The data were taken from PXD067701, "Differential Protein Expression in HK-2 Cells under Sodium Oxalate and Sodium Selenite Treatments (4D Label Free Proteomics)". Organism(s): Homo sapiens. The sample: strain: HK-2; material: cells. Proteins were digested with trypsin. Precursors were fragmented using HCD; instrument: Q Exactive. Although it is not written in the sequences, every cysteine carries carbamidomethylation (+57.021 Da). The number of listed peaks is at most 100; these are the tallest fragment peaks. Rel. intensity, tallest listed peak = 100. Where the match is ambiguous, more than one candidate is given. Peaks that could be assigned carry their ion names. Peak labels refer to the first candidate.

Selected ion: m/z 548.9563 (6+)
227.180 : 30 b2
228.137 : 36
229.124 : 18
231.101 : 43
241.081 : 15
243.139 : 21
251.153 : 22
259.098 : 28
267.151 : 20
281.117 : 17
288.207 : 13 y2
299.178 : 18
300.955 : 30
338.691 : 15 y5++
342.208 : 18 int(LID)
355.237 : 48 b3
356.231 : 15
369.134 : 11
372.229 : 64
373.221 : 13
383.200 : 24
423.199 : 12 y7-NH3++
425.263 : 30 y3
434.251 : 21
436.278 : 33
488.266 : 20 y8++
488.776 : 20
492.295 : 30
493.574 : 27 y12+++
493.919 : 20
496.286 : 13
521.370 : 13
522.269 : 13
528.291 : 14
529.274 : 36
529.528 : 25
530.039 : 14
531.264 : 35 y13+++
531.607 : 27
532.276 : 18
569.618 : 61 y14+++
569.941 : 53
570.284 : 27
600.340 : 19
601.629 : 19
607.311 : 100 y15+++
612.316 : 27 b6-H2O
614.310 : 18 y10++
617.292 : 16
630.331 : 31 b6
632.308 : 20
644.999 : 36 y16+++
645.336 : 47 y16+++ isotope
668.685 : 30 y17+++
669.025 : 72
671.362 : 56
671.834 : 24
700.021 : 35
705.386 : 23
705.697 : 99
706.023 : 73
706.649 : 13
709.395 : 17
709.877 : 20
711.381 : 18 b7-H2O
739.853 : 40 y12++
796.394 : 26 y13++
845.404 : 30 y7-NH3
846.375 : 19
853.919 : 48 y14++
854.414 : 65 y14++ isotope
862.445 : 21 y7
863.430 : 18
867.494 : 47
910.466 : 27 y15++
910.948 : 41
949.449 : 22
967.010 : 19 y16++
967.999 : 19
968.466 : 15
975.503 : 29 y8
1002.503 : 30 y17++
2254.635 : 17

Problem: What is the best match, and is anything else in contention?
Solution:
1) LIQMGSVEEAVQALIDLHNHDLGENHHLR (confidence 99%)

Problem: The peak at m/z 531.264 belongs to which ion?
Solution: For m/z 531.264, the assignment is y13+++: the last 13 residues (LHNHDLGENHHLR), charge 3+.

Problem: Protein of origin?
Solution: Polypyrimidine tract-binding protein 1 (PTBP1, P26599), residues 521 to 549.

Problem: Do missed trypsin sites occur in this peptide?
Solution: No missed sites.